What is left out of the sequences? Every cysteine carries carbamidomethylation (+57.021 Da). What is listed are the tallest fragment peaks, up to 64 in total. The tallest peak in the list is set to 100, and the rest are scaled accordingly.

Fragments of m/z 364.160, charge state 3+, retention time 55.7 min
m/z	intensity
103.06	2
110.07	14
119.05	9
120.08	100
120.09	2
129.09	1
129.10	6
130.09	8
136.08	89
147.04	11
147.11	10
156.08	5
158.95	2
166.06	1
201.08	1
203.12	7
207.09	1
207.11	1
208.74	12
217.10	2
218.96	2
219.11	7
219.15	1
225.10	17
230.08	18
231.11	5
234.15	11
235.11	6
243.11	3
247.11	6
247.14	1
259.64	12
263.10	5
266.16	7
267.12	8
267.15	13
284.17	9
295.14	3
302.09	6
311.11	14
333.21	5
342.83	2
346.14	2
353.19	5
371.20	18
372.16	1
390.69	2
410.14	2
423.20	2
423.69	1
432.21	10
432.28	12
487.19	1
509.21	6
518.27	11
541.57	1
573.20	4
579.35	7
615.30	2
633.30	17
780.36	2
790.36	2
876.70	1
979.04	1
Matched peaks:
- y1+, 147.11
- y2+, 284.17
- y3+, 371.20
- y4+, 518.27
- y4++, 259.64
- y5+, 633.30
- y6+, 780.36
- y6++, 390.69
- b2+, 311.11
- b4+, 573.20
- y1-H2O+, 129.10
- y1-NH3+, 130.09
- y2-H2O+, 266.16
- y2-NH3+, 267.15
- y3-H2O+, 353.19
- y5-H2O+, 615.30
- b2-CH4SO+, 247.11
- b4-CH4SO+, 509.21
- p-CH4SO+++, 342.83
- internal SH-H2O, 207.09
- internal FS-CO, 207.11
- internal FS-H2O, 217.10
- internal SH, 225.10
- internal FS, 235.11
- internal FD, 263.10
- internal M(ox)FD, 410.14
- internal DFSH, 487.19
- imm(H), 110.07
- imm(F), 120.08
- imm(Y), 136.08
Putative IDs:
* YM(ox)FDFSHK (0.99)
Molecular formula: C51H67N11O14S
Monoisotopic mass: 1089.4590 Da
Intensity explained: 71%
Bond coverage: 6 of 7
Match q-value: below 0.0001
Measured neutral mass: 1089.458 Da

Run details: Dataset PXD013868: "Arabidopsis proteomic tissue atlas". Sample organism: Arabidopsis thaliana. Enzymatic digestion was performed using trypsin. Precursors were fragmented using HCD; instrument: Q Exactive HF.